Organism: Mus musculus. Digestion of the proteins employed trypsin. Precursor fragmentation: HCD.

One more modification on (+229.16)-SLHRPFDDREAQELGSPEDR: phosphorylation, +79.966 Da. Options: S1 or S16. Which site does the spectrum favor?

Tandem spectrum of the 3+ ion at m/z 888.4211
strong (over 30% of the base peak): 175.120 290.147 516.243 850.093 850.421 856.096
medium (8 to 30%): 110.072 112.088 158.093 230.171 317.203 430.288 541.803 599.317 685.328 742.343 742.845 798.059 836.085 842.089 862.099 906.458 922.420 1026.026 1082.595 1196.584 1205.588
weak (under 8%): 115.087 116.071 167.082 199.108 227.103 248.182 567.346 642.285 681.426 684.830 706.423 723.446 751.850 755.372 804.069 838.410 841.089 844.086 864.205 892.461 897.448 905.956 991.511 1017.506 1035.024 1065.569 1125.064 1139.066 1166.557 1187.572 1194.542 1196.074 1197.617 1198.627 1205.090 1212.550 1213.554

Site assignment: S16 ((+229.16)-SLHRPFDDREAQELGS(+79.97)PEDR). Compatible with b7²⁺ at 541.803, b8²⁺ at 599.317 and b7 at 1082.595: S16. Not compatible: S1.

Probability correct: 0.99
Labelled peaks: 110.072 [Imm-H] | 112.088 [Imm-R-NH3] | 158.093 [y1-NH3] | 175.120 [y1] | 230.171 [intact tag] | 290.147 [y2] | 317.203 [b1] | 430.288 [b2] | 516.243 [y4] | 541.803 [b7²⁺] | 567.346 [b3] | 599.317 [b8²⁺] | 642.285 [y6-H3PO4] | 684.830 [y12-H3PO4²⁺] | 685.328 [y12-H3PO4²⁺ isotope] | 706.423 [b4-NH3] | 723.446 [b4] | 742.343 [y13-H3PO4²⁺] | 742.845 [y13-H3PO4²⁺ isotope] | 755.372 [y7-H3PO4] | 897.448 [b13-NH3²⁺] | 905.956 [b13²⁺] | 1065.569 [b7-NH3] | 1082.595 [b7] | 1196.074 [b19-H3PO4²⁺] | 1197.617 [b8] | 1198.627 [b8 isotope] | 1212.550 [y11-H3PO4] | 1213.554 [y11-H3PO4 isotope]